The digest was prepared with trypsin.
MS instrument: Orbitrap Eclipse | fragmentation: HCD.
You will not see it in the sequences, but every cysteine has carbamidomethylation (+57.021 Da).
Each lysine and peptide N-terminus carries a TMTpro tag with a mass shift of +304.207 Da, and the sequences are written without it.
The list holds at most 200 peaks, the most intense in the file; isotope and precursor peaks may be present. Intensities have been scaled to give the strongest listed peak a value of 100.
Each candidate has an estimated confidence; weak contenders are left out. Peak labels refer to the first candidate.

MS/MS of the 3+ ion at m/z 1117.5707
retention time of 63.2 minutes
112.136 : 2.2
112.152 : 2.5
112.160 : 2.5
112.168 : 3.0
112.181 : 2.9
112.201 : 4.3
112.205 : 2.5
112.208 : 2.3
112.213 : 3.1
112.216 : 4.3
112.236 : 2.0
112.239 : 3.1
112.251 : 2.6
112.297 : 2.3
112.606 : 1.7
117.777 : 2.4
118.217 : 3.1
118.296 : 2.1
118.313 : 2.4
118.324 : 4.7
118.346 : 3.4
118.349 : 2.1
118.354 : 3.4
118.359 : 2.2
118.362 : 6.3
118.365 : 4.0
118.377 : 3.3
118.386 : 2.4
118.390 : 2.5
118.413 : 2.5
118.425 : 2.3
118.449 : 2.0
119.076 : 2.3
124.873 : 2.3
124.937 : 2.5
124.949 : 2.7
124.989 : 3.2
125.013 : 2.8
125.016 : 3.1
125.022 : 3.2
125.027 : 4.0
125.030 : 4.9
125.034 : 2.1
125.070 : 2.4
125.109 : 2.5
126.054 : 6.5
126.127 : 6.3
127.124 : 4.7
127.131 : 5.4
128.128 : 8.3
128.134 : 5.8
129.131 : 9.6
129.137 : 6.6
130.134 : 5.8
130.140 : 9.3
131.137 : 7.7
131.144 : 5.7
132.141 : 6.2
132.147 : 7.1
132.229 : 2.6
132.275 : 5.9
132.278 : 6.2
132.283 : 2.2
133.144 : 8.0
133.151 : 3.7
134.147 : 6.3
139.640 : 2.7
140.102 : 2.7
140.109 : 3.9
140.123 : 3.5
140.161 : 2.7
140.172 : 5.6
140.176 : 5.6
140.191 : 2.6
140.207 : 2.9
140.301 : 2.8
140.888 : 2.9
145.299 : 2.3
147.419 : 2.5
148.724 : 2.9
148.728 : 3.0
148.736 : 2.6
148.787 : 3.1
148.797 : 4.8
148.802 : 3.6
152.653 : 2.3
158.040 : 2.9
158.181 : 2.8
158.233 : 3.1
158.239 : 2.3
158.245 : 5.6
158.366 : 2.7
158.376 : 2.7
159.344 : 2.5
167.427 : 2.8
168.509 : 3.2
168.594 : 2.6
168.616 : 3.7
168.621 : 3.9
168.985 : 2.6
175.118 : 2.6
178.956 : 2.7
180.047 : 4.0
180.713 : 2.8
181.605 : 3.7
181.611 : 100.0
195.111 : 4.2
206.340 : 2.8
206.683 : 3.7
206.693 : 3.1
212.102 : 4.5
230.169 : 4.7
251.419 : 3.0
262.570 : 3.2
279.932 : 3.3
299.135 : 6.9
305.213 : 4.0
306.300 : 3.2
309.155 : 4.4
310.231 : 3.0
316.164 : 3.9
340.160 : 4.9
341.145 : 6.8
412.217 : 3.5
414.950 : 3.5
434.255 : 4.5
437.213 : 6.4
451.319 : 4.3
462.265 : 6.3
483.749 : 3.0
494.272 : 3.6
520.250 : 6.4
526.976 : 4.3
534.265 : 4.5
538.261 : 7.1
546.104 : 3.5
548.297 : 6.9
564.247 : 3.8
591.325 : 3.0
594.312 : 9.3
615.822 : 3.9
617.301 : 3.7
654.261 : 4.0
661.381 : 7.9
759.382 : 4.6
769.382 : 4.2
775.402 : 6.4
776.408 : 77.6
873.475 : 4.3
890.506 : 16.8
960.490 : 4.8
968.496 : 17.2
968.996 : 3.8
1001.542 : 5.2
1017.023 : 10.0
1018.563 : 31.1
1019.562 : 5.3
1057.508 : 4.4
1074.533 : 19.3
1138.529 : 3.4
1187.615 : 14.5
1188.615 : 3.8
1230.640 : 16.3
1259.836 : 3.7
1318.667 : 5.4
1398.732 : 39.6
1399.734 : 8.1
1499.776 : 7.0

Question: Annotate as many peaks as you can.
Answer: 126.127 [reporter ion] | 127.124 [reporter ion] | 127.131 [reporter ion] | 128.128 [reporter ion] | 128.134 [reporter ion] | 129.131 [reporter ion] | 129.137 [reporter ion] | 130.134 [reporter ion] | 130.140 [reporter ion] | 131.137 [reporter ion] | 131.144 [reporter ion] | 132.141 [reporter ion] | 132.147 [reporter ion] | 133.144 [reporter ion] | 133.151 [reporter ion] | 134.147 [reporter ion] | 175.118 [y1] | 195.111 [internal-PP] | 212.102 [internal-PN] | 299.135 [internal-PSN] | 305.213 [cleaved tag] | 309.155 [internal-PPN] | 316.164 [internal-PFA] | 340.160 [internal-PNQ] | 341.145 [internal-PDQ] | 412.217 [internal-PSNL] | 434.255 [b1] | 437.213 [internal-PPNQ] | 462.265 [y4] | 534.265 [internal-PPPNQ] | 538.261 [internal-PPNQT] | 548.297 [b2] | 615.822 [y11^2] | 661.381 [b3] | 759.382 [b4-NH3] | 776.408 [b4] | 890.506 [y8] | 960.490 [b6] | 968.496 [y18^2] | 968.996 [y18^2 isotope] | 1001.542 [y9-NH3] | 1017.023 [y19^2] | 1018.563 [y9] | 1019.562 [y9 isotope] | 1057.508 [b7-NH3] | 1074.533 [b7] | 1187.615 [b8] | 1188.615 [b8 isotope] | 1230.640 [y11] | 1318.667 [b9] | 1398.732 [y13] | 1399.734 [y13 isotope] | 1499.776 [y14]

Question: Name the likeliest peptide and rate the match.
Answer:
* ENLDPSNLMPPPNQTPAPDQPFALSTVR 99%

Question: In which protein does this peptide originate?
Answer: Holocytochrome c-type synthase (HCCS, P53701), residues 77 to 104.

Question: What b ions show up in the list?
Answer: b1, b2, b3, b4, b6, b7, b8 and b9.